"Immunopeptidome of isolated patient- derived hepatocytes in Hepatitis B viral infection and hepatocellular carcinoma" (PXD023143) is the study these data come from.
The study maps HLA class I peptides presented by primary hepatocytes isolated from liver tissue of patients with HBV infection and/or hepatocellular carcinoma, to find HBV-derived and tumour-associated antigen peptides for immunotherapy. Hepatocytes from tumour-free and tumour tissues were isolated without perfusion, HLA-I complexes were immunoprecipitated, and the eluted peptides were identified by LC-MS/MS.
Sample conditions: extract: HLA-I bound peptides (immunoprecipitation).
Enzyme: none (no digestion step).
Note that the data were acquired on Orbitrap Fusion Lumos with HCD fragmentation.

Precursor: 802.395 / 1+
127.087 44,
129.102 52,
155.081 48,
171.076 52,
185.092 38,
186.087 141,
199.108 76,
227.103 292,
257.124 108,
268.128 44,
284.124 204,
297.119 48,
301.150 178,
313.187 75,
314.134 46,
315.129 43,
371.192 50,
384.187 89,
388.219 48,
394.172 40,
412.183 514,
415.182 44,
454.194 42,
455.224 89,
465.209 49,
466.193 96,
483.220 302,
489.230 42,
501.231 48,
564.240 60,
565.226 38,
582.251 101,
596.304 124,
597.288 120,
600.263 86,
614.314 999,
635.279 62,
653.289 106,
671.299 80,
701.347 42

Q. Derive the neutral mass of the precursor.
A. The expression (m/z − 1.00728) × 1 evaluates to 801.388 Da.

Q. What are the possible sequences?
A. TSPEGQAL (99%)

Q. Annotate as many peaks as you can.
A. {"614.314": "y6", "412.183": "internal PEGQ", "483.220": "internal PEGQA", "284.124": "internal PEG", "596.304": "y6-H2O", "597.288": "y6-NH3", "257.124": "internal GQA", "653.289": "b7-H2O", "582.251": "b6-H2O", "600.263": "b6", "671.299": "b7", "313.187": "y3-H2O", "371.192": "y4-NH3", "297.119": "internal EGQ-H2O", "388.219": "y4", "314.134": "internal SPE", "415.182": "b4", "315.129": "internal EGQ", "454.194": "b5-H2O", "701.347": "y7"}

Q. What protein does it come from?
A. SH3 domain-binding protein 5 (SH3BP5, O60239), residues 420 to 427.

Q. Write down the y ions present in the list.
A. y4, y6 and y7.

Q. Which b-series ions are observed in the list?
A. b4, b6 and b7.